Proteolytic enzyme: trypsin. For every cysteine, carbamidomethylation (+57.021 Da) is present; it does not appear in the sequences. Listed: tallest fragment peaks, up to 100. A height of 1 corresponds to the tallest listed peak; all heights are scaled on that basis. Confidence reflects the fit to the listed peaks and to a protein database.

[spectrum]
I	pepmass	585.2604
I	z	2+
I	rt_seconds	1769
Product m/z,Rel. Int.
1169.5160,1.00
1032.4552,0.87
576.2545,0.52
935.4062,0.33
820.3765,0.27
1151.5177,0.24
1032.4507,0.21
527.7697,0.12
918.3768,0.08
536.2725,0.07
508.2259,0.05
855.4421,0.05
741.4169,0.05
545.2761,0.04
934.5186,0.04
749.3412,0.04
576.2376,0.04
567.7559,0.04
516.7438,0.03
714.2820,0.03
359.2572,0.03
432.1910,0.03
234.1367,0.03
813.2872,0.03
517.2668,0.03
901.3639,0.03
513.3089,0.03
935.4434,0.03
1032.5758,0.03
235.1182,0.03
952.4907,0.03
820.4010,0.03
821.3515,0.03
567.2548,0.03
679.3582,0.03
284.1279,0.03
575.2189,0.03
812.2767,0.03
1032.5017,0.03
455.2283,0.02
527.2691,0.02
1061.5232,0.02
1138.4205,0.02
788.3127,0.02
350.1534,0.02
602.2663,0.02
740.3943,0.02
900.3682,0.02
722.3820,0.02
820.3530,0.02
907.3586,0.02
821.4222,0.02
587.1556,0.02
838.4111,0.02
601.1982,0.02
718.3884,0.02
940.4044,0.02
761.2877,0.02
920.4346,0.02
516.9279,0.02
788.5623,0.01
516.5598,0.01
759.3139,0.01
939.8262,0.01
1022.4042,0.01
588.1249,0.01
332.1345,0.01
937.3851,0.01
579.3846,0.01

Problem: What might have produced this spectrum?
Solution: HPDAFY[Phospho]LAR
Probability correct: 0.99

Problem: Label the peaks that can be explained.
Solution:
ion	m/z
b_2	235.1182
b_3-H2O	332.1345
y_8-NH3^2	508.2259
precursor-H3PO4^2	536.2725
precursor-H2O^2	576.2545
y_4	602.2663
y_5	749.3412
y_6	820.3765
y_7-NH3	918.3768
y_7	935.4062
y_8	1032.4552
precursor	1169.5160

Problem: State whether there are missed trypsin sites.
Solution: None were missed.

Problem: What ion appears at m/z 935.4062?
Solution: mz=935.4062; ion=y_7; description=the last 7 residues (DAFYLAR), charge 1+

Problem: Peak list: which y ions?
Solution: y4, y5, y6, y7 and y8.